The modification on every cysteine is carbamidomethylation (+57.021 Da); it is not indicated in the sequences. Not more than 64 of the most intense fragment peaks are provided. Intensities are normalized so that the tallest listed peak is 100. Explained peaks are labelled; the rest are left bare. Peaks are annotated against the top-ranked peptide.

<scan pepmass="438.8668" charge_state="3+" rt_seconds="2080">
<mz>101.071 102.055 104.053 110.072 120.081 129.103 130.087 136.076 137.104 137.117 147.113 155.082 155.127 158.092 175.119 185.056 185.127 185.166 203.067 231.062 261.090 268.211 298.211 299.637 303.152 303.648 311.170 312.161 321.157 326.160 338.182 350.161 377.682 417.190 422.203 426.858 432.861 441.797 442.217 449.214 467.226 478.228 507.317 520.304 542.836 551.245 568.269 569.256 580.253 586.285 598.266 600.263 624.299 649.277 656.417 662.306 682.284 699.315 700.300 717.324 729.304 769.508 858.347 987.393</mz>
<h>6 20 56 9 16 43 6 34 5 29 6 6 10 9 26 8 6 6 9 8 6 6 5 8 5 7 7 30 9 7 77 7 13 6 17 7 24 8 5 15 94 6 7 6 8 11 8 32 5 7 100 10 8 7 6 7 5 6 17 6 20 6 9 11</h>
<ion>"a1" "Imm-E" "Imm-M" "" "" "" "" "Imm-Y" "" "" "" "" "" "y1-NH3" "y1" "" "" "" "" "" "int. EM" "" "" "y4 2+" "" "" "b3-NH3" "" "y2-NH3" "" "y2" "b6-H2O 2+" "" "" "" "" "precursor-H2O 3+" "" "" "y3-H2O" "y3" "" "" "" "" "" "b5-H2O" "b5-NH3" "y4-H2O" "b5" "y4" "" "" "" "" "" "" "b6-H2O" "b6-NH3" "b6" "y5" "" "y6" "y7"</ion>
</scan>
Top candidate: QAKQ(+0.98)EMMEYR
How sure: confident, 98%
Other possibilities: n/a
Mods: deamidation on Q4 | Mass error: +3.2 ppm | Intensity explained: 63% | Precursor neutral mass: 1313.579 Da | Residues whose order the peaks leave open: Q1-K3

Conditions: Organism(s): Homo sapiens. Experimental condition: material: prostate tissue, FFPE radical prostatectomy; extract: whole cell protein extract, FASP digest; method: super-SILAC spike-in, SAX fractionation, Q Exactive. The protein sample was treated with trypsin for digestion. For these spectra the fragmentation method was HCD.